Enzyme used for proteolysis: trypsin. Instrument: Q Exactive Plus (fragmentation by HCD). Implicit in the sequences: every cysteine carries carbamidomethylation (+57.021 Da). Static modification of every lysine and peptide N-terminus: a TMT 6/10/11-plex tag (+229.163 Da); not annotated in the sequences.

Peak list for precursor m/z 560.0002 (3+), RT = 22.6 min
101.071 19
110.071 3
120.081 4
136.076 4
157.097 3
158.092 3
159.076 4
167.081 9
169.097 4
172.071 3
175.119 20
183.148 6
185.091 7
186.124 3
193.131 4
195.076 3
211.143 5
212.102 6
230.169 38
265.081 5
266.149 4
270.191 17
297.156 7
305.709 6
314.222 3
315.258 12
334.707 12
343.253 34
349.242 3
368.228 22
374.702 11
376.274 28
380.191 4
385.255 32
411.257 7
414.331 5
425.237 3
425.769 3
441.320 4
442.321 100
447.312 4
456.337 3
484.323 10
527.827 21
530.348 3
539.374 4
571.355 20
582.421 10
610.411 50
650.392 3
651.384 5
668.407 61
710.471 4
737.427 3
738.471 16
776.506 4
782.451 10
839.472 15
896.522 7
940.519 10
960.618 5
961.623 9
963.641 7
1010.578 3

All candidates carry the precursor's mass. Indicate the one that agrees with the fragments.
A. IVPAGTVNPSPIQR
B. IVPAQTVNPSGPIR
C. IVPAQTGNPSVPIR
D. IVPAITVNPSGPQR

C.

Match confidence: 0.99
Fragment matches:
- Imm-Q, 101.071
- internal PS-CO, 157.097
- y1-NH3, 158.092
- internal TG, 159.076
- internal PS-H2O, 167.081
- internal PA, 169.097
- internal GN, 172.071
- y1, 175.119
- internal PI-CO, 183.148
- internal PS, 185.091
- y3++, 193.131
- internal PI, 211.143
- internal NP, 212.102
- whole tag, 230.169
- y2-H2O, 270.191
- internal PAQ, 297.156
- a1, 315.258
- y6++, 334.707
- b1, 343.253
- y3-NH3, 368.228
- y3, 385.255
- a2, 414.331
- b2, 442.321
- y4, 484.323
- b3, 539.374
- y5, 571.355
- b4, 610.411
- y6-H2O, 650.392
- y6-NH3, 651.384
- y6, 668.407
- a5, 710.471
- b5, 738.471
- y7, 782.451
- y8, 839.472
- y9, 940.519
- b8, 1010.578